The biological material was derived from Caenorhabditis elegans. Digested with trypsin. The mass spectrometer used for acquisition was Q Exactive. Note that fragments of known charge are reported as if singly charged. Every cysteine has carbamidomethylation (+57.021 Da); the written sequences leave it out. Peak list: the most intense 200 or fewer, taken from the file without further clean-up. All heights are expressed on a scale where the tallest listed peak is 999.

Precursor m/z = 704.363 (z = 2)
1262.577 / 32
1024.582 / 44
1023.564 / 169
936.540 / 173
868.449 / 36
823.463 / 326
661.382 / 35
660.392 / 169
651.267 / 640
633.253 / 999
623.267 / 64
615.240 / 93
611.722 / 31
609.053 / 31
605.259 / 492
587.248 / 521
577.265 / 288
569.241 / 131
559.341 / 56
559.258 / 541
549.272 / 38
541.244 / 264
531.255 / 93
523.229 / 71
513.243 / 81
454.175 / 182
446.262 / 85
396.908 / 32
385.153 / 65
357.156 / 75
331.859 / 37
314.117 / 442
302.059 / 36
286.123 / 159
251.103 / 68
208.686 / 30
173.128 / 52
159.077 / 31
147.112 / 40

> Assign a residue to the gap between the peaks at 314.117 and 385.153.
Gap 71.036: alanine (A), residue mass 71.037.

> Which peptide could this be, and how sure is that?
[Gln->pyro-Glu]-QMAASLYTLGLEK
Confidence: secure
Could also be: none found

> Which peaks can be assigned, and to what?
b3	314.117
y7	823.463
b5-18	454.175
y8	936.540
y9	1023.564
y6	660.392
a3	286.123
y4	446.262
a4	357.156
b4	385.153
y5	559.341
y1	147.112